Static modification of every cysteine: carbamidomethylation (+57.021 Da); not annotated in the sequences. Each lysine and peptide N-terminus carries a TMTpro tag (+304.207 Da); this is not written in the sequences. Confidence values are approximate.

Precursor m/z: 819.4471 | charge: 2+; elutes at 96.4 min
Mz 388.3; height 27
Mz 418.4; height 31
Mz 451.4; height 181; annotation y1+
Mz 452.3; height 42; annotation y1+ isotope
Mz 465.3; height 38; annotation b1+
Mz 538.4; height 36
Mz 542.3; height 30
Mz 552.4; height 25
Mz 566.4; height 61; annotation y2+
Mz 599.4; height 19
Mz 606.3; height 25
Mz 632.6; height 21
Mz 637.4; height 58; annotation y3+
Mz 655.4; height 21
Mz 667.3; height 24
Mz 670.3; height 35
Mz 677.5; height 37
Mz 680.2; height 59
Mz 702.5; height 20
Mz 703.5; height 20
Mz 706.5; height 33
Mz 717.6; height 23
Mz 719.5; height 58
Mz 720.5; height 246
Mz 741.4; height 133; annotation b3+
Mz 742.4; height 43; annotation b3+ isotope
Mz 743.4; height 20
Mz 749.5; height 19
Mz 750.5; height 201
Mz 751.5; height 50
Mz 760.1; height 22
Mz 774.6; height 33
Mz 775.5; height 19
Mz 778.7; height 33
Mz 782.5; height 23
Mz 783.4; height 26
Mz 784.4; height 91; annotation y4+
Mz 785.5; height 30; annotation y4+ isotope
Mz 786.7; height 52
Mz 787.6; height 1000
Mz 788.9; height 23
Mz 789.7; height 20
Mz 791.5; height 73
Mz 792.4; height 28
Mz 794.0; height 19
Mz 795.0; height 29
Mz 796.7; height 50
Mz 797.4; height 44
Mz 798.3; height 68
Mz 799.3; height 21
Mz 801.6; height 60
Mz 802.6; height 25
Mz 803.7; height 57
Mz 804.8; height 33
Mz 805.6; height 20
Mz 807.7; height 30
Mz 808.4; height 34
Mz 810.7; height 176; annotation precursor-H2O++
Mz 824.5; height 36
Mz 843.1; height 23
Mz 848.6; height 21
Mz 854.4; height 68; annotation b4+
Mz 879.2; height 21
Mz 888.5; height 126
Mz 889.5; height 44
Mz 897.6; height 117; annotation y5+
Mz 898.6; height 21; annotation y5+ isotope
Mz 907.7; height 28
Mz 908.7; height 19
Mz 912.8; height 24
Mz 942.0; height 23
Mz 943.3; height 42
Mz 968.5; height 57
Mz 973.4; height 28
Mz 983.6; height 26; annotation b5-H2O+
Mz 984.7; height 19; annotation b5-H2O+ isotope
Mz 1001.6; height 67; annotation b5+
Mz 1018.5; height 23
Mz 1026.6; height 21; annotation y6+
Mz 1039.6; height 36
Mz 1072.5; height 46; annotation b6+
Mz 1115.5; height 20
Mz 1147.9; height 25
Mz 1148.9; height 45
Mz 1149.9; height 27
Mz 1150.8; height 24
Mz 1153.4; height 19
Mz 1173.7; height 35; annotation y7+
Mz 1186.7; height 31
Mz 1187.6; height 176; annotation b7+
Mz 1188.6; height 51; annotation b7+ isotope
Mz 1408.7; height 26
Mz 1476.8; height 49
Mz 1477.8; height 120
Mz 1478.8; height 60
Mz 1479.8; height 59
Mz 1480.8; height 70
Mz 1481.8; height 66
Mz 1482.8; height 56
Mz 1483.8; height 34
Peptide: CFELFADK [99%]
PTMs: only the fixed ones
Elemental formula: C63[13C]14H118N12[15N]4O20S
Calculated mass: 1636.8780 Da
Precursor mass error: +1.0 ppm
Matched intensity: 26%
Bonds covered: 7 of 7
Termini: one end was not made by the enzyme
Order not fixed by the main ion series: none

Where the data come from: The biological material was derived from Rattus norvegicus. The sample: material: neurointermediate lobe of pituitary; strain: Sprague Dawley; fraction: 10. Enzyme: trypsin. Which instrument and fragmentation? Orbitrap Fusion Lumos and CID. MS2 resolution: low (0.5 m/z tolerance).